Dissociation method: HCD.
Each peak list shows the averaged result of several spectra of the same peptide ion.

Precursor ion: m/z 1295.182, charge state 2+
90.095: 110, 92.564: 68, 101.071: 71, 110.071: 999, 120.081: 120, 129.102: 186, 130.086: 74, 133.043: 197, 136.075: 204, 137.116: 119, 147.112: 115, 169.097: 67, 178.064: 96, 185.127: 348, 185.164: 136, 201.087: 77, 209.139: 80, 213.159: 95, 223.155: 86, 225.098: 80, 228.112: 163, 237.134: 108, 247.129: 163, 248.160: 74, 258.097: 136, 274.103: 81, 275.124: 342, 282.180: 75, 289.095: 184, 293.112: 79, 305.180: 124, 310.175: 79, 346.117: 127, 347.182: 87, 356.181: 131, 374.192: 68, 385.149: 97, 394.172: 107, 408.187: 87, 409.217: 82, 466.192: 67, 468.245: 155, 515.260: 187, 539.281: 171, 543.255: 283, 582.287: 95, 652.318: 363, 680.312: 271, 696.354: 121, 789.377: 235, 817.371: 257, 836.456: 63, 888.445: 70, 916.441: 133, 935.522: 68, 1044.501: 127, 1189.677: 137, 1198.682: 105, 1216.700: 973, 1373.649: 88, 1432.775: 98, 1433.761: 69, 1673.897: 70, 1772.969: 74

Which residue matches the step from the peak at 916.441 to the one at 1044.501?
Gap: 128.060 | Match: glutamine (Q) | Residue mass: 128.059

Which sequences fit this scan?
{"YELHHHVQITDPAIVAAATLSHR[Label:13C(6)15N(4)]": "almost certain, 99%"}

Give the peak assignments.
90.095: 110 [n/a], 92.564: 68 [n/a], 101.071: 71 [imm(Q)], 110.071: 999 [imm(H)], 120.081: 120 [n/a], 129.102: 186 [n/a], 130.086: 74 [n/a], 133.043: 197 [n/a], 136.075: 204 [imm(Y)], 137.116: 119 [n/a], 147.112: 115 [n/a], 169.097: 67 [PA internal], 178.064: 96 [n/a], 185.127: 348 [y1], 185.164: 136 [IV-CO internal], 201.087: 77 [n/a], 209.139: 80 [HV-CO internal], 213.159: 95 [IV internal], 223.155: 86 [n/a], 225.098: 80 [SH internal], 228.112: 163 [n/a], 237.134: 108 [HV internal], 247.129: 163 [HH-CO internal], 248.160: 74 [n/a], 258.097: 136 [n/a], 274.103: 81 [n/a], 275.124: 342 [HH internal], 282.180: 75 [PAI internal], 289.095: 184 [n/a], 293.112: 79 [b2], 305.180: 124 [n/a], 310.175: 79 [n/a], 346.117: 127 [n/a], 347.182: 87 [n/a], 356.181: 131 [n/a], 374.192: 68 [HHV internal], 385.149: 97 [n/a], 394.172: 107 [n/a], 408.187: 87 [n/a], 409.217: 82 [y3], 466.192: 67 [n/a], 468.245: 155 [n/a], 515.260: 187 [a4], 539.281: 171 [n/a], 543.255: 283 [b4], 582.287: 95 [n/a], 652.318: 363 [a5], 680.312: 271 [b5], 696.354: 121 [n/a], 789.377: 235 [a6], 817.371: 257 [b6], 836.456: 63 [y8], 888.445: 70 [a7], 916.441: 133 [b7], 935.522: 68 [y9], 1044.501: 127 [b8], 1189.677: 137 [n/a], 1198.682: 105 [y12-H2O], 1216.700: 973 [y12], 1373.649: 88 [b11], 1432.775: 98 [y14], 1433.761: 69 [y14 isotope], 1673.897: 70 [y16], 1772.969: 74 [y17]

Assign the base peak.
Ion: imm(H). m/z: 110.071. Corresponds to the immonium ion of histidine.